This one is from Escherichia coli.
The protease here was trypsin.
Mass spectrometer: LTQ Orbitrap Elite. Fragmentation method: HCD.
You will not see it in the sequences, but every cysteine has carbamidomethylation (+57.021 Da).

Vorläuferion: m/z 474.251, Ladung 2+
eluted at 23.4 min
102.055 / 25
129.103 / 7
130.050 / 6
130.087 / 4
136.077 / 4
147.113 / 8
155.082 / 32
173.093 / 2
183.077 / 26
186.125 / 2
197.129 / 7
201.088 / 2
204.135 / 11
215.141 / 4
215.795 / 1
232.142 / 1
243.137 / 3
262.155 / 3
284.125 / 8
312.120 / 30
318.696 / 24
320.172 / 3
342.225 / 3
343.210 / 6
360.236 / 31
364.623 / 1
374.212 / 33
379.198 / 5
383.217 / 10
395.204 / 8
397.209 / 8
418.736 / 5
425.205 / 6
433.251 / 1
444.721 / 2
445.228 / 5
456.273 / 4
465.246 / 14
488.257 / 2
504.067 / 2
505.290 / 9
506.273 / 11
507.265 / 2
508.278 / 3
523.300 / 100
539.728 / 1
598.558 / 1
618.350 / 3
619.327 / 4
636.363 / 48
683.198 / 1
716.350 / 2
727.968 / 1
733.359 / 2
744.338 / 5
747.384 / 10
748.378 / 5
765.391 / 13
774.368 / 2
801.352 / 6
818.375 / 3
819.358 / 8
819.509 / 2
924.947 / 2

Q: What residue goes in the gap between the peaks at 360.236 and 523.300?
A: Subtraction gives 163.064, which matches the residue mass of tyrosine (Y) (163.063).

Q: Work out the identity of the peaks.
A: 147.113 = y1+, 204.135 = y2+, 360.236 = y3+, 523.300 = y4+, 262.155 = y4++, 318.696 = y5++, 383.217 = y6++, 418.736 = y7++, 183.077 = b2+, 312.120 = b3+, 425.205 = b4+, 129.103 = y1-H2O+, 130.087 = y1-NH3+, 186.125 = y2-H2O+, 342.225 = y3-H2O+, 343.210 = y3-NH3+, 505.290 = y4-H2O+, 506.273 = y4-NH3+, 374.212 = y6-H2O++, 155.082 = a2+, 284.125 = a3+, 397.209 = a4+, 465.246 = p-H2O++, 173.093 = int(AE-CO), 201.088 = int(AE), 215.141 = int(EL-CO), 243.137 = int(EL), 320.172 = int(YR), 433.251 = int(LYR), 102.055 = imm E, 136.077 = imm Y

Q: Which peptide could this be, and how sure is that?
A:
- [-17.0265]-QAELYRGK (0.99)

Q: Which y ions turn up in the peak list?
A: y1, y2, y3, y4, y5, y6 and y7.